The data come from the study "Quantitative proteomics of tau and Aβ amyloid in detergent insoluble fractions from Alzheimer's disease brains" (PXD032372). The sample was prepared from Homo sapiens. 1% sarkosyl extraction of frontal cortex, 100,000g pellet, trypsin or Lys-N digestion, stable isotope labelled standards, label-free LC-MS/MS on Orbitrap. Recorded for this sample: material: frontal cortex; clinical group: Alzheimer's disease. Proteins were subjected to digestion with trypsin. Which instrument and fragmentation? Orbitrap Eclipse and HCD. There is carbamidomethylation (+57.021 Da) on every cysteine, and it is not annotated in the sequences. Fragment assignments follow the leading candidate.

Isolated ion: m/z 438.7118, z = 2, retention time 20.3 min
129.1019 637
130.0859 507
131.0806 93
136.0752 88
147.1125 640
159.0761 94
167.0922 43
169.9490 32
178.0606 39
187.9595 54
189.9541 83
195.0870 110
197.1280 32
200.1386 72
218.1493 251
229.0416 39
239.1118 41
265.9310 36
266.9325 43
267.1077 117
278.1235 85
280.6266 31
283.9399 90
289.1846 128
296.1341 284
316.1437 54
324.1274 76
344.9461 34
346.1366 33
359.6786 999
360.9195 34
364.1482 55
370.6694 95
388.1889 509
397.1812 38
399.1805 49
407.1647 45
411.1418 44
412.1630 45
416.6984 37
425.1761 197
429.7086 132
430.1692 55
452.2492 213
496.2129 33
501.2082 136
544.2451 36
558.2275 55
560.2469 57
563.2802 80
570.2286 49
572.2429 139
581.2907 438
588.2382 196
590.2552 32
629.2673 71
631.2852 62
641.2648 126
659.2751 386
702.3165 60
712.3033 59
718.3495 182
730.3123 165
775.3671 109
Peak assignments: 147.1125 -> y1+ +K | 218.1493 -> y2+ +A | 289.1846 -> y3+ +A | 452.2492 -> y4+ +Y | 581.2907 -> y5+ +E | 718.3495 -> y6+ +H | 359.6786 -> y6++ | 775.3671 -> y7+ +G | 388.1889 -> y7++ | 159.0761 -> b2+ +TG | 296.1341 -> b3+ +H | 425.1761 -> b4+ +E | 588.2382 -> b5+ +Y | 659.2751 -> b6+ +A | 730.3123 -> b7+ +A | 129.1019 -> y1-H2O+ | 130.0859 -> y1-NH3+ | 200.1386 -> y2-H2O+ | 563.2802 -> y5-H2O+ | 278.1235 -> b3-H2O+ | 407.1647 -> b4-H2O+ | 570.2286 -> b5-H2O+ | 641.2648 -> b6-H2O+ | 712.3033 -> b7-H2O+ | 131.0806 -> a2+ | 397.1812 -> a4+ | 560.2469 -> a5+ | 631.2852 -> a6+ | 702.3165 -> a7+ | 429.7086 -> p-H2O++ | 167.0922 -> internal GH-CO | 195.0870 -> internal GH | 239.1118 -> internal HE-CO | 267.1077 -> internal HE | 324.1274 -> internal GHE | 346.1366 -> internal EYA-H2O | 364.1482 -> internal EYA | 412.1630 -> internal HEY-H2O | 430.1692 -> internal HEY | 501.2082 -> internal HEYA | 136.0752 -> imm Y
Rank 1: TGHEYAAK [firm]
PTMs: none | Theoretical neutral mass: 875.4137 Da | Mass error: -5.3 ppm | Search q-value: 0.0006 | Protein match: Calcium/calmodulin-dependent protein kinase type II subunit beta (CAMK2B, Q13554) | Position in protein: 36-43 | Measured neutral mass: 875.409 Da | Peptide ends: one end was not made by the enzyme | Residues whose order the peaks leave open: none